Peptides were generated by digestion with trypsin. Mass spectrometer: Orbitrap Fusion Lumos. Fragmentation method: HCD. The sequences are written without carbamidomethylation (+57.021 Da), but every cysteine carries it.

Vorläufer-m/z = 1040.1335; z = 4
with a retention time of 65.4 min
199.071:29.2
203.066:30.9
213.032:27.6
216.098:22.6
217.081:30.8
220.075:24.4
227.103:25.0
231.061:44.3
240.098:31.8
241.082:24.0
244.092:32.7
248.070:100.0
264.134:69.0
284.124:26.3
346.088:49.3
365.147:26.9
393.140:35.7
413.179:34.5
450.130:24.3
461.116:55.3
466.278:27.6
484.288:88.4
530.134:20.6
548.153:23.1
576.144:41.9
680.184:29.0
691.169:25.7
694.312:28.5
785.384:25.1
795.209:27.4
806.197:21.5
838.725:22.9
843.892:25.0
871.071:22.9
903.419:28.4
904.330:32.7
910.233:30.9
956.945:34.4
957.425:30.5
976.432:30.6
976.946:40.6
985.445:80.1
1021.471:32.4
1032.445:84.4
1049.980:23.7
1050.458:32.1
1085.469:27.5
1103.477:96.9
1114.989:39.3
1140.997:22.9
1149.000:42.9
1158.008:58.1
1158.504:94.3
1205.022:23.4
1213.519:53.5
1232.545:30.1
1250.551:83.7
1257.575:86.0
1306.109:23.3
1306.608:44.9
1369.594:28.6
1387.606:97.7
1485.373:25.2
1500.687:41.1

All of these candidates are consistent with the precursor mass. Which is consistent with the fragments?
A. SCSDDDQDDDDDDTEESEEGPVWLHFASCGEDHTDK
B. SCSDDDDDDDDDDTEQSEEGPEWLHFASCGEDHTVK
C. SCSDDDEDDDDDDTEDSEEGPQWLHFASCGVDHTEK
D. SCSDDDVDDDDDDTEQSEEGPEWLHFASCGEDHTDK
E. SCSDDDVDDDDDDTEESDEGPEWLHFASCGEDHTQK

The answer is B. Matched fragment ions of the b and y series: 3 for A, 19 for B, 11 for C, 3 for D and 3 for E.

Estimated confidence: 99%
Fragment ions:
int DT-H2O: 199.07
int SD: 203.07
int QS: 216.10
int DT: 217.08
a2: 220.08
int PE: 227.10
int DD: 231.06
b2: 248.07
int EGP: 284.12
int DDD: 346.09
b4: 450.13
int DDDD: 461.12
y4-H2O: 466.28
y4: 484.29
b6: 680.18
y12++: 694.31
y7: 785.38
b7: 795.21
y14++: 843.89
b8: 910.23
y16++: 956.95
y17-H2O++: 976.43
y17-NH3++: 976.95
y17++: 985.45
y9: 1032.45
y18++: 1049.98
y10-H2O: 1085.47
y10: 1103.48
y20-H2O++: 1149.00
y20++: 1158.01
y20++ isotope: 1158.50
y21-NH3++: 1213.52
y11-H2O: 1232.55
y11: 1250.55
y12-H2O: 1369.59
y12: 1387.61
b13: 1485.37
y13: 1500.69